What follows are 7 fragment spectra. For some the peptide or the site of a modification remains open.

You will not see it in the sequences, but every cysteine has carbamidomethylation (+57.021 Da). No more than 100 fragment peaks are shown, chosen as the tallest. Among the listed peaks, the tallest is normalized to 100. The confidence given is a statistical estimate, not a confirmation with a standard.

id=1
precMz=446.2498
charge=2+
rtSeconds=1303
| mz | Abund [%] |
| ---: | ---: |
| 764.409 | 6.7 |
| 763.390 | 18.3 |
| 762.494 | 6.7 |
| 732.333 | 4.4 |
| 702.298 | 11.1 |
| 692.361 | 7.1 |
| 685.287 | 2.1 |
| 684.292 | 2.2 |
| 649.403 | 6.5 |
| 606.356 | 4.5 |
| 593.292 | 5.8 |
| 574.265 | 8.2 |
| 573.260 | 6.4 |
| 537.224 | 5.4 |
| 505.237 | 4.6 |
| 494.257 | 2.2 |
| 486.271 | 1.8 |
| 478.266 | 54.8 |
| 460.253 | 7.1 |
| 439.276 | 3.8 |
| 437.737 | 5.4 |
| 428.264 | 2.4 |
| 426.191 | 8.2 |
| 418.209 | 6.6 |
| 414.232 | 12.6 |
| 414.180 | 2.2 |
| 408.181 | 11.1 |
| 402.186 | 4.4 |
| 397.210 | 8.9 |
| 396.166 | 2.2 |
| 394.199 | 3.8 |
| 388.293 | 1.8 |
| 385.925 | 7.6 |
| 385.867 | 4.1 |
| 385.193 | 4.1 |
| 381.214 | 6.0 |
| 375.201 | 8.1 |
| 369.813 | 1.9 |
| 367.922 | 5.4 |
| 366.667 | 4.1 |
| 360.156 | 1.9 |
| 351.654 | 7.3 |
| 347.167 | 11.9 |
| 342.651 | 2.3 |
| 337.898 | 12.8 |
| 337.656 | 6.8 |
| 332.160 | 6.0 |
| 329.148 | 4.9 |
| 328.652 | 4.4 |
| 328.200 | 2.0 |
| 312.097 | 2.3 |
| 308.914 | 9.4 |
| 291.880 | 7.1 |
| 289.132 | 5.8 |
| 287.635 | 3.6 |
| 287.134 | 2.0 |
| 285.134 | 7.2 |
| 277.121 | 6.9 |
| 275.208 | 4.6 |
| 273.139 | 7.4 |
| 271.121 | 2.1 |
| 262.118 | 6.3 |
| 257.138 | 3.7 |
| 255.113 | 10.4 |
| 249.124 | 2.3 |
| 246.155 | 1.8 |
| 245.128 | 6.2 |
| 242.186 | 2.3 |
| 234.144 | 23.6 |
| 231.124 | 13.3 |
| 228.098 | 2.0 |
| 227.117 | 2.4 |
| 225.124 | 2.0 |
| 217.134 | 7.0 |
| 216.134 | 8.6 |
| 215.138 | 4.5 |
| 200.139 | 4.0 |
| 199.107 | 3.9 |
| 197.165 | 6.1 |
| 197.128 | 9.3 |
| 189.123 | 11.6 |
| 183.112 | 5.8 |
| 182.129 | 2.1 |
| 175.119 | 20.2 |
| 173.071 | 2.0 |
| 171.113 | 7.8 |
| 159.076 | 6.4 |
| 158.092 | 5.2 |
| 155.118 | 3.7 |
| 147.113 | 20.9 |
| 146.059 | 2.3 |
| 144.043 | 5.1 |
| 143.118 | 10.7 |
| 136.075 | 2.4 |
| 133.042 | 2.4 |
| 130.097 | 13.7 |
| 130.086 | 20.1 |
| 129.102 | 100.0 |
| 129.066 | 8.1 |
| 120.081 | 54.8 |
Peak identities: {"120.081": "immonium F", "129.102": "y_1-H2O", "130.086": "y_1-NH3", "147.113": "y_1", "182.129": "b_2-H2O", "183.112": "b_2-NH3", "199.107": "b_4-NH3++", "200.139": "b_2", "216.134": "y_2-H2O", "231.124": "y_4-NH3++", "234.144": "y_2", "332.160": "PFS internal", "360.156": "DPF internal", "381.214": "y_3", "397.210": "b_4-NH3", "414.232": "b_4", "437.737": "p-NH3++", "460.253": "y_4-H2O", "478.266": "y_4", "494.257": "b_5-NH3", "593.292": "y_5", "692.361": "y_6", "763.390": "y_7"}
Interpretation: KAVDPFSK (99%)
Monoisotopic mass: 890.4862 Da
Order not shown by the fragments: none

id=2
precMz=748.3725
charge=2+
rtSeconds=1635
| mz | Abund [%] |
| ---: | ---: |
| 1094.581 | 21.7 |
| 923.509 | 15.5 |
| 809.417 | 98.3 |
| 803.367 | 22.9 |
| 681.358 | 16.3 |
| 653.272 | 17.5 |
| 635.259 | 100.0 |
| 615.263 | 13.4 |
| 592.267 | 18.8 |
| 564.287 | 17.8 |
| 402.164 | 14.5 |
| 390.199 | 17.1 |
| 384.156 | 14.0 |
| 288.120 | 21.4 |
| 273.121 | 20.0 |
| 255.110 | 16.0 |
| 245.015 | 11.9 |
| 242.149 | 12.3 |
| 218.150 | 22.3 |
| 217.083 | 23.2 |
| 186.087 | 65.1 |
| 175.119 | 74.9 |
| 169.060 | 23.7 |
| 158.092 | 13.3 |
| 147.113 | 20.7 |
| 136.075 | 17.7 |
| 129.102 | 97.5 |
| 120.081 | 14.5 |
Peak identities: {"129.102": "y_1-H2O", "136.075": "immonium Y", "147.113": "y_1", "158.092": "a_2", "169.060": "b_2-NH3", "186.087": "b_2", "217.083": "SE internal", "218.150": "y_2", "242.149": "LGA internal", "255.110": "b_3-H2O", "273.121": "b_3", "288.120": "SEA internal", "384.156": "b_4-H2O", "390.199": "y_4", "402.164": "b_4", "681.358": "y_6", "809.417": "y_8", "1094.581": "y_11"}
Interpretation: ANSEATLGAYKGDAK (99%)
Monoisotopic mass: 1494.7314 Da
Species: Arabidopsis thaliana
Order not shown by the fragments: A1-N2, A5-L7, G8-A9, Y10-K11, G12-D13

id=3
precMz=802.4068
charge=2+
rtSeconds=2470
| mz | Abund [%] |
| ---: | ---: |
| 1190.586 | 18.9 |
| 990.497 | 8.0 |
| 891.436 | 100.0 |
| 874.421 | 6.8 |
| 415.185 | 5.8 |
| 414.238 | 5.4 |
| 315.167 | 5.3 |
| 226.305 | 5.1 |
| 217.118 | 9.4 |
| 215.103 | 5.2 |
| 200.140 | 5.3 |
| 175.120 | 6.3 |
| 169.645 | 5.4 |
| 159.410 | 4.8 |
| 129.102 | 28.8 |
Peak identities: {"175.120": "y_1", "200.140": "b_2", "215.103": "DV internal", "315.167": "b_3", "414.238": "b_4", "415.185": "DVEA internal", "874.421": "y_8-NH3", "891.436": "y_8", "990.497": "y_9", "1190.586": "y_11"}
Interpretation: AKDVEAVPGEGFQTR (90%)
Monoisotopic mass: 1602.8002 Da
Order not shown by the fragments: A1-K2, E5-A6, P8-T14

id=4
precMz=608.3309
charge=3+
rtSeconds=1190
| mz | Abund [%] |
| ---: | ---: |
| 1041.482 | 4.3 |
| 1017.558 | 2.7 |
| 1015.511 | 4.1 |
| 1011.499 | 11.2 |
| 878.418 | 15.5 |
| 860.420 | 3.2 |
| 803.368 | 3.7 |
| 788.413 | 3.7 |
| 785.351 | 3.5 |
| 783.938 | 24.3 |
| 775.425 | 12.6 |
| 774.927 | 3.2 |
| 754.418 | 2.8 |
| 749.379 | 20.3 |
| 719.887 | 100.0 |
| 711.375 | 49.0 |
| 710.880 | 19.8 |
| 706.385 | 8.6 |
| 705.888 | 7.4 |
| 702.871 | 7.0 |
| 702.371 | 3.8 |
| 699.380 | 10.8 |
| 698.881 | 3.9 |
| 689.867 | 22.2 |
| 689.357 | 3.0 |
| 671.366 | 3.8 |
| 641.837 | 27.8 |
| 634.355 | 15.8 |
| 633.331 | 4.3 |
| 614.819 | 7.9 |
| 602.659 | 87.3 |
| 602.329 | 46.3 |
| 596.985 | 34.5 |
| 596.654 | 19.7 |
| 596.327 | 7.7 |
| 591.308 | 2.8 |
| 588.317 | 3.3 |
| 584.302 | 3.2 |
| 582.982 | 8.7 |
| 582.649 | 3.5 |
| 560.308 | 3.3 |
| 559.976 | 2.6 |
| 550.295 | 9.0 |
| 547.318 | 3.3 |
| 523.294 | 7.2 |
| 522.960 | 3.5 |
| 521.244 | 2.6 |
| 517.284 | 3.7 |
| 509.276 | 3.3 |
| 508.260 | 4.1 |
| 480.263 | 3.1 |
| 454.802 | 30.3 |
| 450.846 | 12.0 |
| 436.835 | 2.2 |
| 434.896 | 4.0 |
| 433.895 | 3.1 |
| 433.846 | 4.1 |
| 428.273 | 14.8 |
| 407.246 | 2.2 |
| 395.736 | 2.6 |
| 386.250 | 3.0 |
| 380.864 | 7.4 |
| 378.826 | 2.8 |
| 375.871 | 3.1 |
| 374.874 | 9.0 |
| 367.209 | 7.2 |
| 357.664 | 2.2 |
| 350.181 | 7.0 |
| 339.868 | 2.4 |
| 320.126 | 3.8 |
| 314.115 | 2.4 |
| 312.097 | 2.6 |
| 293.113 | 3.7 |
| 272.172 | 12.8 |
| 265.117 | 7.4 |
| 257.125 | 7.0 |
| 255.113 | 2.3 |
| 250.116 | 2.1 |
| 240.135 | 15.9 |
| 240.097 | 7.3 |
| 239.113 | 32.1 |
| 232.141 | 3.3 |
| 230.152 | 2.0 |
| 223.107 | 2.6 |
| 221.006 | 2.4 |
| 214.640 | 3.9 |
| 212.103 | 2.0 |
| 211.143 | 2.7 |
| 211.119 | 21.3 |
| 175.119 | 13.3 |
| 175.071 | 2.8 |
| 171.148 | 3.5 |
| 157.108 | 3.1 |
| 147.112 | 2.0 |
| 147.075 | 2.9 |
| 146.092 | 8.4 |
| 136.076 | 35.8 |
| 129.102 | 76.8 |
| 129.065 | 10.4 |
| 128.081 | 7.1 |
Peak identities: {"157.108": "y_1-H2O", "175.119": "y_1", "211.143": "PL internal", "214.640": "y_3++", "239.113": "b_2-H2O", "240.097": "b_2-NH3", "257.125": "b_2", "272.172": "y_2", "367.209": "b_3-H2O", "395.736": "b_7-H2O++", "428.273": "y_3", "480.263": "y_14+++", "508.260": "y_10++", "522.960": "y_15+++", "602.329": "p-H2O+++", "602.659": "p-NH3+++", "614.819": "y_12++", "671.366": "y_13++", "689.357": "b_14-H2O++", "710.880": "y_14-H2O++", "711.375": "y_14-NH3++", "719.887": "y_14++", "774.927": "y_15-H2O++", "775.425": "y_15-NH3++", "783.938": "y_15++", "1015.511": "y_10"}
Interpretation: QQKPLGRPFGGGGDRPR (99%)
Monoisotopic mass: 1821.9710 Da
Species: Arabidopsis thaliana
Order not shown by the fragments: G6-R7, P8-D14

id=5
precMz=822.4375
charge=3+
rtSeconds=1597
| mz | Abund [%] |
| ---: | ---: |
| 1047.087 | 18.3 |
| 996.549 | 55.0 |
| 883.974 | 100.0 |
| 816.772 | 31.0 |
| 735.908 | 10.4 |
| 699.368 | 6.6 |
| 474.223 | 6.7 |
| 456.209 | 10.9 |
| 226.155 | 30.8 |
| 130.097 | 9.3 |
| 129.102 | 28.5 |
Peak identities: {"226.155": "PK internal", "456.209": "b_4-H2O", "474.223": "b_4", "699.368": "b_6", "735.908": "y_16++", "816.772": "p-NH3+++", "883.974": "y_19++", "996.549": "y_21++", "1047.087": "y_22++"}
Interpretation: KEDTPKPAQPGQAPRPAGGAPAAPR (60%); alternatively something unlisted (40%)

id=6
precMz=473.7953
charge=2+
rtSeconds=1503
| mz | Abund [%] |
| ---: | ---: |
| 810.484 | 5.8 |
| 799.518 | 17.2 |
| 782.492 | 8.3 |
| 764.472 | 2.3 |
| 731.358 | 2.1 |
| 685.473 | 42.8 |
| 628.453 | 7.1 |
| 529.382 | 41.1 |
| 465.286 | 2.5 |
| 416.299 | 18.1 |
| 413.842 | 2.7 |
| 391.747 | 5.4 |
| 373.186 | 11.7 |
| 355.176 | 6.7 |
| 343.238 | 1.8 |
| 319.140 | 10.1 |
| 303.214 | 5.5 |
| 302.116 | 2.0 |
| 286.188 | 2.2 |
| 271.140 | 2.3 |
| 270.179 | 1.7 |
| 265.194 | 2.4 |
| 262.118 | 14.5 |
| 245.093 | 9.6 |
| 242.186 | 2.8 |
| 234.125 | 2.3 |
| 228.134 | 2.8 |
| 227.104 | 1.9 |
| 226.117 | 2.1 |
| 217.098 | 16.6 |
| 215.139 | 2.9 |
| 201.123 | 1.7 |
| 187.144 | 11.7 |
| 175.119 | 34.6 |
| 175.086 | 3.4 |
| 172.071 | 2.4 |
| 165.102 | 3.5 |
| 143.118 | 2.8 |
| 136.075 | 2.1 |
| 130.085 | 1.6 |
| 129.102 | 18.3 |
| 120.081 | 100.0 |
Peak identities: {"120.081": "immonium F", "172.071": "NG internal", "175.119": "y_1", "234.125": "a_2", "242.186": "LK internal", "245.093": "b_2-NH3", "262.118": "b_2", "265.194": "y_4++", "271.140": "NGV internal", "286.188": "y_2-NH3", "302.116": "b_3-NH3", "303.214": "y_2", "319.140": "b_3", "343.238": "y_6++", "391.747": "y_7-NH3++", "416.299": "y_3", "465.286": "p-NH3++", "529.382": "y_4", "628.453": "y_5", "685.473": "y_6", "782.492": "y_7-NH3", "799.518": "y_7"}
Interpretation: FNGVILKR (99%)
Monoisotopic mass: 945.5760 Da
Order not shown by the fragments: none

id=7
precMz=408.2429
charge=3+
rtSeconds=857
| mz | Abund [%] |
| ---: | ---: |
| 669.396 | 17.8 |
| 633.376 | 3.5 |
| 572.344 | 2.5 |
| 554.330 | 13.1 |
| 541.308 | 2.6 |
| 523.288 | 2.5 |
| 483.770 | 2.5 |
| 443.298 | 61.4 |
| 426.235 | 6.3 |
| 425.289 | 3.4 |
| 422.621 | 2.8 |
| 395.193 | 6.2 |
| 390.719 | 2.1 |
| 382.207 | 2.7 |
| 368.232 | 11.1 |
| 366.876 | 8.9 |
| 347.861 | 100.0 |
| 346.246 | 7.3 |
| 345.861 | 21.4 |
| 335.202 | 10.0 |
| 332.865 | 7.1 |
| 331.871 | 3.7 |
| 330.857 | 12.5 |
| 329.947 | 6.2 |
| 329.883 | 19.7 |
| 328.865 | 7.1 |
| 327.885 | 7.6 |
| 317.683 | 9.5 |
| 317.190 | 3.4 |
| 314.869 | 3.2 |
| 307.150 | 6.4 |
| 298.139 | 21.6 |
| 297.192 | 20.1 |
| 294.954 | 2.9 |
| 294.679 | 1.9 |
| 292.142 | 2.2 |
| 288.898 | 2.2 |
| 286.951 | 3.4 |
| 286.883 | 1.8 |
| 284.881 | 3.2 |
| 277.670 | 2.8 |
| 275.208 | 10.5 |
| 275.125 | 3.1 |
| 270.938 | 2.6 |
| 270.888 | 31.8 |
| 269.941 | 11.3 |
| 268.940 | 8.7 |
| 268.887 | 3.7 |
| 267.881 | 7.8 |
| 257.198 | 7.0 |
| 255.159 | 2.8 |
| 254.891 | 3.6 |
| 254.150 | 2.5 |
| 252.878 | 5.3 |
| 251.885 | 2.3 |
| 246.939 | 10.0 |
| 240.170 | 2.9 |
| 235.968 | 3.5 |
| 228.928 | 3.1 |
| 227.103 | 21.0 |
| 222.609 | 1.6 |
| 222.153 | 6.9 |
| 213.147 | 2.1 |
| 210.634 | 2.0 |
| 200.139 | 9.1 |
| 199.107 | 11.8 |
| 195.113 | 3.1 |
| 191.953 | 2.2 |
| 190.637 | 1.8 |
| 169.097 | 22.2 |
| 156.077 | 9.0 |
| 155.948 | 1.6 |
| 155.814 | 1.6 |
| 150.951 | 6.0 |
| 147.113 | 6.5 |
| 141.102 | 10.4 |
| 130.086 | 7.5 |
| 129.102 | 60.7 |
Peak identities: {"129.102": "b_2++", "130.086": "y_1-NH3", "147.113": "y_1", "213.147": "b_4++", "222.153": "y_4++", "240.170": "b_2-NH3", "257.198": "b_2", "275.208": "y_2", "277.670": "b_5++", "297.192": "KPA internal", "298.139": "PAE internal", "317.190": "b_6-H2O++", "317.683": "b_6-NH3++", "335.202": "y_6++", "346.246": "y_3", "382.207": "b_7-NH3++", "390.719": "b_7++", "395.193": "PAEP internal", "425.289": "b_4", "426.235": "y_8-H2O++", "443.298": "y_4", "483.770": "y_9++", "523.288": "PEPAK internal", "554.330": "b_5", "572.344": "y_5", "633.376": "b_6-H2O", "669.396": "y_6"}
Interpretation: KKPAEPEPAKK (99%)
Monoisotopic mass: 1221.7081 Da
Order not shown by the fragments: P3-A4

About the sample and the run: Sample organism: Arabidopsis thaliana. Conditions of this sample: material: seedlings; genotype: expressing LTi6b-GFP; treatment: control bait LTi6b-GFP; time: 10 days old; extract: GFP-Trap immunoprecipitation, on-bead trypsin digest. Cleaved with trypsin. Precursors were fragmented using HCD; instrument: Q Exactive.